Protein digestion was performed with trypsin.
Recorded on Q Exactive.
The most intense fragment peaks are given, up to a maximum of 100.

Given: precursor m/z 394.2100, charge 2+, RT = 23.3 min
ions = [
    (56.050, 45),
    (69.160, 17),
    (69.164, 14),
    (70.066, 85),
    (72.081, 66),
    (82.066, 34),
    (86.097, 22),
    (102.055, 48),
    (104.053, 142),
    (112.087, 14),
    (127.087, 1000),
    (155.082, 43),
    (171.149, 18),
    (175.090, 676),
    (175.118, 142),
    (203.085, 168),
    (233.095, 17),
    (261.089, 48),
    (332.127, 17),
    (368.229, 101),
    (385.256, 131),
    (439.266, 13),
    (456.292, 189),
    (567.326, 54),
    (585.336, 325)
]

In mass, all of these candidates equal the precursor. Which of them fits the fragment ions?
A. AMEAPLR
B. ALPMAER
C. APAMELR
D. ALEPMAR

A, peptide AMEAPLR.

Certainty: very strong, 99%
Peak identities: 175.118 is y1; 385.256 is y3; 456.292 is y4; 585.336 is y5; 203.085 is b2; 332.127 is b3; 368.229 is y3-NH3; 439.266 is y4-NH3; 567.326 is y5-H2O; 175.090 is a2; 233.095 is ME-CO internal; 261.089 is ME internal; 70.066 is imm. P; 86.097 is imm. L/I; 102.055 is imm. E; 104.053 is imm. M; 112.087 is imm. R-NH3